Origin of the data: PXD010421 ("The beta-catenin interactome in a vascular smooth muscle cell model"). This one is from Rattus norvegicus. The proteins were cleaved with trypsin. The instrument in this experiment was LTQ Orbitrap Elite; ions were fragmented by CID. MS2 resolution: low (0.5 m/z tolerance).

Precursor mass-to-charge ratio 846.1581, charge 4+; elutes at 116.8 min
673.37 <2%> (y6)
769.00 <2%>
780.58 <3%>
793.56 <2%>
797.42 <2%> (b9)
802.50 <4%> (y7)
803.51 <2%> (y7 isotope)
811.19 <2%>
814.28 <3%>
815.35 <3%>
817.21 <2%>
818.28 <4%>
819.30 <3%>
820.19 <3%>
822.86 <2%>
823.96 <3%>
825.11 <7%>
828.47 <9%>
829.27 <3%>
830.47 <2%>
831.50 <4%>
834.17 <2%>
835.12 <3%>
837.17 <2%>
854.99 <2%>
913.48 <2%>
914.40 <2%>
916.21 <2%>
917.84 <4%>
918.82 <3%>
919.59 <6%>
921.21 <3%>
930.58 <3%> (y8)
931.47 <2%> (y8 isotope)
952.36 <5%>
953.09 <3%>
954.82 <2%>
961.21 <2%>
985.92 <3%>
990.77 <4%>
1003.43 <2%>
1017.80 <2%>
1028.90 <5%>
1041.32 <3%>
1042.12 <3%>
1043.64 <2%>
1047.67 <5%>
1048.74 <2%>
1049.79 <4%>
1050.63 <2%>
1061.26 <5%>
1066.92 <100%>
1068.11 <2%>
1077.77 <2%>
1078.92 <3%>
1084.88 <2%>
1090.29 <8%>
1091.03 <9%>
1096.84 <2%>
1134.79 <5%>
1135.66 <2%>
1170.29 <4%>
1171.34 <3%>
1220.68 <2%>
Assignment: LAGGNDVGIFVAGIQEGTSAEQEGLQEGDQILK plus a calcium ion in place of two protons (+37.947 Da), site not determined (40%); else something unlisted (60%)